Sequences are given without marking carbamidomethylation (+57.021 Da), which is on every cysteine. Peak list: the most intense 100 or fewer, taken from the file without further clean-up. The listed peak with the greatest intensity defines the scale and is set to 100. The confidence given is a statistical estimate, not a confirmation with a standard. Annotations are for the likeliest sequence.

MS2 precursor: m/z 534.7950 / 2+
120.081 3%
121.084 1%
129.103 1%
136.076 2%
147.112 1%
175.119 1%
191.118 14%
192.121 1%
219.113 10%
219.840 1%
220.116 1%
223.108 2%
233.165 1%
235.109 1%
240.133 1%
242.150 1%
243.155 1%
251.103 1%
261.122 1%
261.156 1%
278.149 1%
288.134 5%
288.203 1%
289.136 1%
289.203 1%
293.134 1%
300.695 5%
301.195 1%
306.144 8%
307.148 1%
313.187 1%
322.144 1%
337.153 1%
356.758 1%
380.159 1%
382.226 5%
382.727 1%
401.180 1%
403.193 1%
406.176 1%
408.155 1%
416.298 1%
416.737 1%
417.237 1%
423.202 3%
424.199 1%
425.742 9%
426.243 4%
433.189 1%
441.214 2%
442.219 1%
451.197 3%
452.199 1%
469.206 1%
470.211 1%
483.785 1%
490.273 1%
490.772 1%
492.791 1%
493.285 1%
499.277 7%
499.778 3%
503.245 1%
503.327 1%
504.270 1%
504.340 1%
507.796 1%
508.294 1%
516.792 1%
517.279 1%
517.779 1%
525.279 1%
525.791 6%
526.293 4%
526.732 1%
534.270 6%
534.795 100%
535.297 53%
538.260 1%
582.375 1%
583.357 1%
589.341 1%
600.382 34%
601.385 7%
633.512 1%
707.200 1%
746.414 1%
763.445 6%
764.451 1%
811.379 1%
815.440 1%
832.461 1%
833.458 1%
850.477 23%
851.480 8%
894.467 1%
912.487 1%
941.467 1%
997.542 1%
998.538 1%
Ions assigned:
| m/z | ion |
|---|---|
| 175.119 | y1 |
| 288.203 | y2 |
| 416.298 | y3 |
| 503.327 | y4 |
| 600.382 | y5 |
| 300.695 | y5 2+ |
| 763.445 | y6 |
| 382.226 | y6 2+ |
| 850.477 | y7 |
| 425.742 | y7 2+ |
| 997.542 | y8 |
| 499.277 | y8 2+ |
| 219.113 | b2 |
| 306.144 | b3 |
| 469.206 | b4 |
| 894.467 | b8 |
| 582.375 | y5-H2O |
| 583.357 | y5-NH3 |
| 746.414 | y6-NH3 |
| 832.461 | y7-H2O |
| 416.737 | y7-H2O 2+ |
| 490.273 | y8-H2O 2+ |
| 288.134 | b3-H2O |
| 451.197 | b4-H2O |
| 191.118 | a2 |
| 278.149 | a3 |
| 441.214 | a4 |
| 525.791 | parent-H2O 2+ |
| 534.795 | parent 2+ |
| 223.108 | int SY-CO |
| 235.109 | int FS |
| 251.103 | int SY |
| 261.122 | int YP |
| 313.187 | int PSK |
| 120.081 | imm(F) |
| 136.076 | imm(Y) |
| 121.084 | imm(F) iso1 |
| 192.121 | a2 iso1 |
| 220.116 | b2 iso1 |
| 289.136 | b3-H2O iso1 |
| 289.203 | y2 iso1 |
| 301.195 | y5 2+ iso1 |
| 307.148 | b3 iso1 |
| 382.727 | y6 2+ iso1 |
| 417.237 | y7-H2O 2+ iso1 |
| 426.243 | y7 2+ iso1 |
| 442.219 | a4 iso1 |
| 452.199 | b4-H2O iso1 |
| 470.211 | b4 iso1 |
| 490.772 | y8-H2O 2+ iso1 |
| 499.778 | y8 2+ iso1 |
| 526.293 | parent-H2O 2+ iso1 |
| 535.297 | parent 2+ iso1 |
| 601.385 | y5 iso1 |
| 764.451 | y6 iso1 |
| 833.458 | y7-H2O iso1 |
| 851.480 | y7 iso1 |
| 998.538 | y8 iso1 |
Rank 1: AFSYPSKLR (99%)
Molecular formula: C50H77N13O13; Theoretical neutral mass: 1067.5764 Da; Precursor mass error: -0.9 ppm; Cleavages seen: 8 of 8; Neutral mass: 1067.575 Da; Order taken from the database: none

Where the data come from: The sample: run type: standard. Peptides were fragmented with HCD. The sample consists of synthetic peptides.